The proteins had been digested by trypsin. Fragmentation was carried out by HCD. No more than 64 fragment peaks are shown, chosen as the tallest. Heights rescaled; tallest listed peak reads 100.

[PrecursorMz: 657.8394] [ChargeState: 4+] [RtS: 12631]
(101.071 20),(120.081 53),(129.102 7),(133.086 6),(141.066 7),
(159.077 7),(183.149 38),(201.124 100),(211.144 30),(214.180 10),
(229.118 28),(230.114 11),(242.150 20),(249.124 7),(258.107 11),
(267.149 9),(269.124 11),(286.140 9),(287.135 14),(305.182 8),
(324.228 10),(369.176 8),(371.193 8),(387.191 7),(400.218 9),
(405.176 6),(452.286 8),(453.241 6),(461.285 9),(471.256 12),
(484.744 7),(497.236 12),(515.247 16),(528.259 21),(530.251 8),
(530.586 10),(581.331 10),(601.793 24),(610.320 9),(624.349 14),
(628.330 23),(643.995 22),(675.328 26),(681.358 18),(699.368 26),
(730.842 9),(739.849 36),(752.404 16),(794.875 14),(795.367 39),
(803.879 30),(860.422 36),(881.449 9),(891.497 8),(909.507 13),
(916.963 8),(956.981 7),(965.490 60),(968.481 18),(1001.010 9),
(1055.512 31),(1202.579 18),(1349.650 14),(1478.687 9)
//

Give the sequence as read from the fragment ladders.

Neutral precursor mass: 2627.328 Da, from m/z 657.8394 at charge 4+.

Start at 19.018 (water plus a proton) and follow the y series from the C-terminus:
y? 305.182: +286.164 = a stretch of undetermined residues
y? 461.285: +156.103 = R
y? 624.349: +163.064 = Y
y? 752.404: +128.055 = Q
y? 881.449: +129.045 = E
y? 968.481: +87.032 = S
y? 1055.512: +87.031 = S
y? 1202.579: +147.067 = F
y? 1349.650: +147.071 = F
y? 1478.687: +129.037 = E
Gap between the last y ion and the whole peptide (MH+): 1149.65 = a stretch of undetermined residues

b series | from N-terminus | start H+ (1.007):
b2 229.118: +228.111 = tentatively D + L/I, or E + V, or M + P, order unknown
b3 286.140: +57.022 = G
b4 387.191: +101.051 = T
b5 515.247: +128.056 = Q
b6 628.330: +113.083 = L/I
b7 699.368: +71.038 = A
b9 909.507: +210.139 = tentatively L/I + P, order unknown

The complement of y 1478.687 lies 241.15 from b 909.507: tentatively L/I + Q, order unknown

Putting the steps together: (228.111 Da)GTQLA(210.139 Da)(241.15 Da)EFFSSEQYR(286.164 Da). This is not a full sequence. Each L may be isoleucine.

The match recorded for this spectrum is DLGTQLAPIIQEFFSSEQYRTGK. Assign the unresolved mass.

228.111: DL, 228.111 by calculation
210.139: PI, 210.137 by calculation
241.15: IQ, 241.143 by calculation
286.164: TGK, 286.164 by calculation
The whole peptide comes to 2627.323 Da, against 2627.328 measured.

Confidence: firm
Fragment ions:
* 305.182 = y3
* 461.285 = y4
* 624.349 = y5
* 752.404 = y6
* 881.449 = y7
* 968.481 = y8
* 484.744 = y8^2
* 1055.512 = y9
* 528.259 = y9^2
* 1202.579 = y10
* 601.793 = y10^2
* 1349.650 = y11
* 675.328 = y11^2
* 1478.687 = y12
* 739.849 = y12^2
* 803.879 = y13^2
* 860.422 = y14^2
* 916.963 = y15^2
* 965.490 = y16^2
* 643.995 = y16^3
* 1001.010 = y17^2
* 229.118 = b2
* 286.140 = b3
* 387.191 = b4
* 515.247 = b5
* 628.330 = b6
* 699.368 = b7
* 909.507 = b9
* 129.102 = y1-H2O
* 730.842 = y12-H2O^2
* 794.875 = y13-H2O^2
* 795.367 = y13-NH3^2
* 956.981 = y16-NH3^2
* 369.176 = b4-H2O
* 497.236 = b5-H2O
* 610.320 = b6-H2O
* 681.358 = b7-H2O
* 891.497 = b9-H2O
* 201.124 = a2
* 141.066 = internal-GT-H2O
* 159.077 = internal-GT
* 183.149 = internal-PI-CO
* 211.144 = internal-PI
* 230.114 = internal-TQ
* 242.150 = internal-QL
* 258.107 = internal-QE
* 269.124 = internal-GTQ-H2O
* 287.135 = internal-GTQ
* 324.228 = internal-PII
* 371.193 = internal-IQE
* 400.218 = internal-LGTQ
* 405.176 = internal-QEF
* 452.286 = internal-PIIQ
* 581.331 = internal-PIIQE
* 101.071 = imm(Q)
* 120.081 = imm(F)